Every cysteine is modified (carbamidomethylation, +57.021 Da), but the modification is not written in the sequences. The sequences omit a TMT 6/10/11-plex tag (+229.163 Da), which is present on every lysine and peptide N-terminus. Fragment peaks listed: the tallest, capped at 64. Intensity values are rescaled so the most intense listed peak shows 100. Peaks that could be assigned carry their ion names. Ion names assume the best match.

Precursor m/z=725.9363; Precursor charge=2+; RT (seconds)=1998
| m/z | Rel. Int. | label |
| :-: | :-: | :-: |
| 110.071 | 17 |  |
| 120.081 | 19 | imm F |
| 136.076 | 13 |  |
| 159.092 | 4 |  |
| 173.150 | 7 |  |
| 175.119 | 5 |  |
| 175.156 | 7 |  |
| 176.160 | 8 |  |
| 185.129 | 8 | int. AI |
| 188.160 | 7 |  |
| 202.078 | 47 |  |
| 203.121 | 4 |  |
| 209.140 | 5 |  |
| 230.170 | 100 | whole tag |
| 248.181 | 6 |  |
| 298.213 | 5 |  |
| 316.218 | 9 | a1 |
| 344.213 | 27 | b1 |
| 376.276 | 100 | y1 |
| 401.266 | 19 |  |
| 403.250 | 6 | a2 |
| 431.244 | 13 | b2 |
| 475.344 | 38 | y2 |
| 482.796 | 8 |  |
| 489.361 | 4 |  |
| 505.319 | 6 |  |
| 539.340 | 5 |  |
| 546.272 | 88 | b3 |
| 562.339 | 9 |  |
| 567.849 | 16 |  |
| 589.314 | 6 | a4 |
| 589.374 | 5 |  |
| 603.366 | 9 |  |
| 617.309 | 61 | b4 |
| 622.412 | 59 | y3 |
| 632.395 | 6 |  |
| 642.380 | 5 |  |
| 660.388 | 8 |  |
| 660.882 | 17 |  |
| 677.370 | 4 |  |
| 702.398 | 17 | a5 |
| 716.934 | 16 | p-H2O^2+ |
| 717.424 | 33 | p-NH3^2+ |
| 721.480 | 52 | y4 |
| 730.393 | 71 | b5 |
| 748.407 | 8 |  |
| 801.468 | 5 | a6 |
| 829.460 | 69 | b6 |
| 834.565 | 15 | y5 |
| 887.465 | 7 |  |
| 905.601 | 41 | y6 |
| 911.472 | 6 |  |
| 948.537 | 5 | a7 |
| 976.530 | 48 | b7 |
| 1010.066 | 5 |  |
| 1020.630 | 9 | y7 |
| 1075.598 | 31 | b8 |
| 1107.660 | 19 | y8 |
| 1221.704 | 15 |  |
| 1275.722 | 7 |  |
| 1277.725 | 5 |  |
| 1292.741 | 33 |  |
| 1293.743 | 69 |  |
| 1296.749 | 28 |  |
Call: NSDAIVFVK [99%]
Formula: C61[13C]8H113N13[15N]2O18
Precursor error: -1.1 ppm
Matched intensity: 69%
Backbone bonds with an ion: 8 of 8
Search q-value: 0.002
Precursor neutral mass: 1449.858 Da
Residues the ladder does not order: none

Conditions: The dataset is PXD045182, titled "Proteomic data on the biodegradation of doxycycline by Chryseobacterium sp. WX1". Organism(s): Chryseobacterium sp. P567. The protease used was trypsin. Mass spectrometer: Orbitrap Exploris 480. Fragmentation method: HCD.